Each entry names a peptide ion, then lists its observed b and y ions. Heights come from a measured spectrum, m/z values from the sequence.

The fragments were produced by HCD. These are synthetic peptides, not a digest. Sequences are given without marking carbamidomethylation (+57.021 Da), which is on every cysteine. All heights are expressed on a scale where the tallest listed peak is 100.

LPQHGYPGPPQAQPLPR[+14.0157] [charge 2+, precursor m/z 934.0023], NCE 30
211.144 <3%> b2
286.187 <3%> y2
476.262 <4%> b4
496.324 <4%> y4
533.283 <6%> b5
696.346 <40%> b6
764.905 <22%> y14²⁺
828.934 <4%> y15²⁺
877.460 <21%> y16²⁺
1017.584 <6%> y9
1074.605 <5%> y10
1171.658 <100%> y11
1334.722 <6%> y12
1391.743 <22%> y13
1528.802 <3%> y14

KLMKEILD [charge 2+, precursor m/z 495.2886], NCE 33
134.045 <31%> y1
242.186 <25%> b2
247.129 <94%> y2
372.228 <37%> b6²⁺
373.227 <44%> b3
428.770 <12%> b7²⁺
501.322 <25%> b4
630.364 <37%> b5
743.448 <100%> b6
748.391 <62%> y6
856.532 <12%> b7
861.475 <37%> y7

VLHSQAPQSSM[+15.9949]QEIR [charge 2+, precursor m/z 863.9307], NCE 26
175.119 <8%> y1
288.203 <6%> y2
350.219 <49%> b3
437.251 <15%> b4
565.309 <25%> b5
636.346 <77%> b6
757.854 <92%> y13²⁺
779.372 <5%> y6
814.396 <11%> y14²⁺
861.458 <5%> b8
866.404 <5%> y7
1035.522 <4%> b10
1091.515 <100%> y9
1162.552 <34%> y10
1290.611 <18%> y11
1377.643 <35%> y12
1439.658 <4%> b13

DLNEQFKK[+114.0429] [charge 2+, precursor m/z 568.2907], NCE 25
229.118 <57%> b2
261.156 <38%> y1
332.692 <1%> y4²⁺
343.161 <30%> b3
389.251 <35%> y2
397.214 <7%> y5²⁺
454.235 <81%> y6²⁺
472.204 <28%> b4
510.777 <15%> y7²⁺
536.319 <65%> y3
600.262 <13%> b5
664.378 <63%> y4
747.331 <14%> b6
793.420 <67%> y5
875.426 <3%> b7
907.463 <100%> y6

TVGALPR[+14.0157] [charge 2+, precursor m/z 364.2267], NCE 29
189.135 <5%> y1
201.123 <11%> b2
258.145 <2%> b3
286.187 <6%> y2
399.271 <3%> y3
470.309 <4%> y4
527.330 <100%> y5
626.398 <2%> y6

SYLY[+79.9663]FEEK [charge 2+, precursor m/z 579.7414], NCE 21
147.113 <4%> y1
251.103 <56%> b2
276.155 <4%> y2
364.187 <12%> b3
405.198 <1%> y3
454.694 <27%> y6²⁺
536.225 <14%> y7²⁺
552.266 <18%> y4
607.216 <7%> b4
754.285 <1%> b5
795.296 <44%> y5
883.327 <2%> b6
908.380 <100%> y6
1012.370 <2%> b7

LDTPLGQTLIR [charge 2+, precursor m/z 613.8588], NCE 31
175.119 <12%> y1
229.118 <45%> b2
288.203 <5%> y2
330.166 <12%> b3
400.753 <2%> y7²⁺
401.287 <4%> y3
427.219 <2%> b4
449.279 <100%> y8²⁺
499.803 <35%> y9²⁺
502.335 <14%> y4
540.303 <2%> b5
630.393 <11%> y5
687.415 <94%> y6
800.499 <41%> y7
897.552 <99%> y8
998.599 <15%> y9
1113.626 <9%> y10

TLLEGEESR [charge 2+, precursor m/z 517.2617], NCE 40
175.119 <17%> y1
215.139 <76%> b2
262.151 <43%> y2
328.223 <3%> b3
391.194 <16%> y3
520.236 <5%> y4
577.258 <82%> y5
706.300 <74%> y6
819.384 <100%> y7
932.468 <3%> y8

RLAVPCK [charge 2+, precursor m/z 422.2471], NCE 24
147.113 <24%> y1
269.179 <6%> b5²⁺
307.143 <10%> y2
341.230 <4%> b3
349.194 <1%> b6²⁺
404.196 <48%> y3
440.298 <100%> b4
503.265 <2%> y4
537.351 <5%> b5
574.302 <1%> y5
687.386 <2%> y6
697.381 <39%> b6

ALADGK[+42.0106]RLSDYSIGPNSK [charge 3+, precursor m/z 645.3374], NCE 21
185.128 <28%> b2
256.166 <6%> b3
371.193 <3%> b4
377.714 <1%> b7²⁺
433.224 <2%> y8²⁺
434.256 <3%> b8²⁺
445.241 <6%> y4
477.772 <4%> b9²⁺
502.262 <19%> y5
535.285 <6%> b10²⁺
615.346 <9%> y6
616.817 <5%> b11²⁺
660.333 <7%> b12²⁺
668.846 <3%> y12²⁺
702.378 <11%> y7
716.875 <2%> b13²⁺
745.386 <3%> b14²⁺
753.899 <2%> y13²⁺
754.421 <2%> b7
782.410 <12%> y14²⁺
839.923 <27%> y15²⁺
865.441 <5%> y8
875.442 <100%> y16²⁺
931.984 <2%> y17²⁺
980.468 <4%> y9
1067.500 <3%> y10
1069.564 <2%> b10